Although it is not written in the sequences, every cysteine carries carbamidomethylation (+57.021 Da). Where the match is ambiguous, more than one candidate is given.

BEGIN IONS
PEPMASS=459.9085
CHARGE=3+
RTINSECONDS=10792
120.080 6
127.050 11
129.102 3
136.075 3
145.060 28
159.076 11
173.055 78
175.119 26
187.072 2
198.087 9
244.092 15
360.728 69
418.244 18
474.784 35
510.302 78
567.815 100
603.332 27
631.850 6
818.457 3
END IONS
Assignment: DGADALDYLLRR
Certainty: 99%
Competing matches: none in contention
PTMs: none
Precursor mass error: -0.8 ppm
Share of listed intensity explained: 95%
Protein's organism: Pseudomonas putida
Precursor neutral mass: 1376.704 Da
Peak identities:
- 136.075: imm Y
- 145.060: a2
- 159.076: internal AD-CO
- 173.055: b2
- 175.119: y1
- 187.072: internal AD
- 244.092: b3
- 360.728: y5^2+
- 418.244: y6^2+
- 474.784: y7^2+
- 510.302: y8^2+
- 567.815: y9^2+
- 603.332: y10^2+
- 631.850: y11^2+
- 818.457: y6-NH3

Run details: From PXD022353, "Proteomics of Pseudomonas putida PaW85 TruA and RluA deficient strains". Species: Pseudomonas putida KT2440. Sample details: strain: PaW85 (KT2440 isogenic); material: whole cells; genotype: wild type; medium: M9 glucose + casamino acids; time: mid-log phase. The proteins had been digested by trypsin. What were the spectra measured on? LTQ Orbitrap XL.